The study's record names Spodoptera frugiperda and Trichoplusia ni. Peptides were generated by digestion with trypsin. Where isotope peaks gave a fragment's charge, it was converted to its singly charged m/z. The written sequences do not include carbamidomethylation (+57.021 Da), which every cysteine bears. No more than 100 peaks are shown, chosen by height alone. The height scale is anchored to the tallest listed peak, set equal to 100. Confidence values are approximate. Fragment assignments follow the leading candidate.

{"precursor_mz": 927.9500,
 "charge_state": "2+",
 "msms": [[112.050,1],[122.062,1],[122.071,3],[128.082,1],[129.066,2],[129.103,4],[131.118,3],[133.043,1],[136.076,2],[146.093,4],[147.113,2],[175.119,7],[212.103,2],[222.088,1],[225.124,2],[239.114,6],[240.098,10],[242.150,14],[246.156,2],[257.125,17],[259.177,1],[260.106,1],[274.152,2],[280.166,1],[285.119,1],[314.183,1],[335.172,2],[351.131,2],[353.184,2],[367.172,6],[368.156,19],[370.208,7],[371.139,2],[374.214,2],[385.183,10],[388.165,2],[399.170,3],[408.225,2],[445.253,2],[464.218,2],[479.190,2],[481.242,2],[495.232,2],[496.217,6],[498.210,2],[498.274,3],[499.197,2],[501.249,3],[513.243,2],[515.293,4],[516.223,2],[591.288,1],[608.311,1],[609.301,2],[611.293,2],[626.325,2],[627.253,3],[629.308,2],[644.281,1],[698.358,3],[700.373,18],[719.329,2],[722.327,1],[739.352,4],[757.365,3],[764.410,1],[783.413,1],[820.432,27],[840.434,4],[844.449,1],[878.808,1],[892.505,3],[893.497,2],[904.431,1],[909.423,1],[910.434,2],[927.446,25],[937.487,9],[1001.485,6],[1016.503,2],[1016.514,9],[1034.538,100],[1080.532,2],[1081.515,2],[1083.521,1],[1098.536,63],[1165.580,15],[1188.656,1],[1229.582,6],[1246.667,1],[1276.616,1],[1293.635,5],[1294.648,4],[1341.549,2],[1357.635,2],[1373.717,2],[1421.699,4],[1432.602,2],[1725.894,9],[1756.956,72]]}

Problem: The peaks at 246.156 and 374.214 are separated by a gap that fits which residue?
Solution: The observed gap, 128.058, agrees with the residue mass of glutamine (Q), 128.059.

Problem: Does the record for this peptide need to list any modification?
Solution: Yes. On the peptide: oxidation on M10.

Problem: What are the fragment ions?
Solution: [(175.119, "y1"), (246.156, "y2"), (374.214, "y3"), (445.253, "y4"), (700.373, "y7"), (904.431, "y9"), (1001.485, "y10"), (501.249, "y10^2"), (1098.536, "y11"), (1229.582, "y12"), (1357.635, "y13"), (242.150, "b2"), (370.208, "b3"), (626.325, "b5"), (757.365, "b6"), (783.413, "y8-CH4SO"), (840.434, "y9-CH4SO"), (937.487, "y10-CH4SO"), (1034.538, "y11-CH4SO"), (1080.532, "y11-H2O"), (1081.515, "y11-NH3"), (1165.580, "y12-CH4SO"), (1293.635, "y13-CH4SO"), (1421.699, "y14-CH4SO"), (225.124, "b2-NH3"), (353.184, "b3-NH3"), (481.242, "b4-NH3"), (608.311, "b5-H2O"), (609.301, "b5-NH3"), (739.352, "b6-H2O"), (385.183, "internal QQQ"), (388.165, "internal QQM"), (399.170, "internal PPGM[Oxidation]"), (513.243, "internal QQQQ"), (516.223, "internal QQQM"), (1294.648, "y13-CH4SO+i")]

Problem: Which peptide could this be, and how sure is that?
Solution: IQQQQMPPGM[Oxidation]PSAAQAR (0.99)